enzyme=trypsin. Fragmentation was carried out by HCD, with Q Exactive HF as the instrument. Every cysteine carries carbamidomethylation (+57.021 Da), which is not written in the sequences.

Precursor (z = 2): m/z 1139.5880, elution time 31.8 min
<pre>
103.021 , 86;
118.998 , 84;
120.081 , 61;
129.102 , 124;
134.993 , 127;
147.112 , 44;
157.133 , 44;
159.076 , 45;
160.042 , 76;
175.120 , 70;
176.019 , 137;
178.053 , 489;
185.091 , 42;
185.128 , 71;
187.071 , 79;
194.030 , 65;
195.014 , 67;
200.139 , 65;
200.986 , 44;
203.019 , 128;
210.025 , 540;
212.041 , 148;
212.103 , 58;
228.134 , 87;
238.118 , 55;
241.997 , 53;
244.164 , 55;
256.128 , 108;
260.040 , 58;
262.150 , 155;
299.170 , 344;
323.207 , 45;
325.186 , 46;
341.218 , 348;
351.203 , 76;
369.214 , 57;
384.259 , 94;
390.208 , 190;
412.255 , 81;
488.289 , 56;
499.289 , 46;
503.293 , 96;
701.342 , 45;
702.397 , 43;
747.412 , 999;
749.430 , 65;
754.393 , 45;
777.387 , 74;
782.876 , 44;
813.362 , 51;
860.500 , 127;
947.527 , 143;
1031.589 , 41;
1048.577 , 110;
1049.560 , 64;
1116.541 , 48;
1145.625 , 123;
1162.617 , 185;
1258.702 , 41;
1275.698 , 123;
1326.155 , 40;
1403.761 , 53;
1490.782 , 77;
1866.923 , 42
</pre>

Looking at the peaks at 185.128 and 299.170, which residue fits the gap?
Difference 114.042, in line with asparagine (N) (residue mass 114.043).

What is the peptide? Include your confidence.
1. ALNISDSSSQLNTSLPFLQSR, probability 0.99

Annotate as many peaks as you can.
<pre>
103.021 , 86 [none];
118.998 , 84 [none];
120.081 , 61 [F immonium];
129.102 , 124 [none];
134.993 , 127 [none];
147.112 , 44 [none];
157.133 , 44 [a2+];
159.076 , 45 [none];
160.042 , 76 [none];
175.120 , 70 [y1+];
176.019 , 137 [none];
178.053 , 489 [none];
185.091 , 42 [none];
185.128 , 71 [b2+];
187.071 , 79 [none];
194.030 , 65 [none];
195.014 , 67 [none];
200.139 , 65 [int LN-CO];
200.986 , 44 [none];
203.019 , 128 [none];
210.025 , 540 [none];
212.041 , 148 [none];
212.103 , 58 [none];
228.134 , 87 [int LN];
238.118 , 55 [none];
241.997 , 53 [none];
244.164 , 55 [none];
256.128 , 108 [none];
260.040 , 58 [none];
262.150 , 155 [y2+];
299.170 , 344 [b3+];
323.207 , 45 [none];
325.186 , 46 [none];
341.218 , 348 [int LNI];
351.203 , 76 [none];
369.214 , 57 [none];
384.259 , 94 [a4+];
390.208 , 190 [y3+];
412.255 , 81 [b4+];
488.289 , 56 [none];
499.289 , 46 [b5+];
503.293 , 96 [y4+];
701.342 , 45 [b7+];
702.397 , 43 [none];
747.412 , 999 [y6+];
749.430 , 65 [none];
754.393 , 45 [none];
777.387 , 74 [none];
782.876 , 44 [none];
813.362 , 51 [none];
860.500 , 127 [y7+];
947.527 , 143 [y8+];
1031.589 , 41 [none];
1048.577 , 110 [y9+];
1049.560 , 64 [none];
1116.541 , 48 [b11+];
1145.625 , 123 [none];
1162.617 , 185 [y10+];
1258.702 , 41 [none];
1275.698 , 123 [y11+];
1326.155 , 40 [none];
1403.761 , 53 [y12+];
1490.782 , 77 [y13+];
1866.923 , 42 [y17+]
</pre>

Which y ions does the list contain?
y1, y2, y3, y4, y6, y7, y8, y9, y10, y11, y12, y13 and y17.

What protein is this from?
Cytoplasmic dynein 2 intermediate chain 1 (Dync2i1, Q8C761), residues 565 to 585.

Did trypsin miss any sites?
None.

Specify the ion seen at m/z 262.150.
The ion y2+ accounts for m/z 262.150: the last 2 residues (SR), charge 1+.